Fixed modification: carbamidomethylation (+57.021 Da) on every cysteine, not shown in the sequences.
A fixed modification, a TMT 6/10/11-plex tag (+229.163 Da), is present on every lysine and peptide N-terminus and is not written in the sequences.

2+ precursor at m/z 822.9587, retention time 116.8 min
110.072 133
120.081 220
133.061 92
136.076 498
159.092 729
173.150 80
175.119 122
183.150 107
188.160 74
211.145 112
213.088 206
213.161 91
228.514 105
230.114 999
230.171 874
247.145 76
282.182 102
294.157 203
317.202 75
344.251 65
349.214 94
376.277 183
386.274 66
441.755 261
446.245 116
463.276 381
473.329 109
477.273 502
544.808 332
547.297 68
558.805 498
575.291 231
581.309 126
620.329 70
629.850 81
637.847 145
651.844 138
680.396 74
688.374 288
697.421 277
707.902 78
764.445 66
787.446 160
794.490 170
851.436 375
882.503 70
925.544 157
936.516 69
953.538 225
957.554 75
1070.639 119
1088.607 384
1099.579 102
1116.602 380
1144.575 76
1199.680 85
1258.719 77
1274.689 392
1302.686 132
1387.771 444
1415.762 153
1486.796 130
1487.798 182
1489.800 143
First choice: SEELYPGRPLAIA (confidence 0.80); else SEELYPGRLPAIA (confidence 0.20)
The peaks leave doubt about the order of one residue pair.
Neutral mass: 1643.903 Da
Annotated peaks (top candidate):
110.072 133 unknown
120.081 220 unknown
133.061 92 unknown
136.076 498 Y immonium
159.092 729 unknown
173.150 80 unknown
175.119 122 unknown
183.150 107 unknown
188.160 74 unknown
211.145 112 unknown
213.088 206 unknown
213.161 91 unknown
228.514 105 unknown
230.114 999 unknown
230.171 874 whole tag
247.145 76 unknown
282.182 102 unknown
294.157 203 unknown
317.202 75 b1
344.251 65 unknown
349.214 94 unknown
376.277 183 unknown
386.274 66 unknown
441.755 261 unknown
446.245 116 b2
463.276 381 unknown
473.329 109 unknown
477.273 502 unknown
544.808 332 unknown
547.297 68 a3
558.805 498 unknown
575.291 231 b3
581.309 126 b8^2+
620.329 70 unknown
629.850 81 unknown
637.847 145 unknown
651.844 138 unknown
680.396 74 unknown
688.374 288 b4
697.421 277 unknown
707.902 78 unknown
764.445 66 unknown
787.446 160 unknown
794.490 170 y8
851.436 375 b5
882.503 70 unknown
925.544 157 unknown
936.516 69 unknown
953.538 225 unknown
957.554 75 y9
1070.639 119 y10
1088.607 384 unknown
1099.579 102 unknown
1116.602 380 unknown
1144.575 76 unknown
1199.680 85 y11
1258.719 77 unknown
1274.689 392 unknown
1302.686 132 unknown
1387.771 444 unknown
1415.762 153 unknown
1486.796 130 unknown
1487.798 182 unknown
1489.800 143 unknown

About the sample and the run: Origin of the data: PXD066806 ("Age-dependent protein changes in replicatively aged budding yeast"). The sample derives from Saccharomyces cerevisiae. Sample details: strain: BY4743 (diploid); material: isolated nuclei. The protease used was trypsin. Mass spectrometer used: Q Exactive.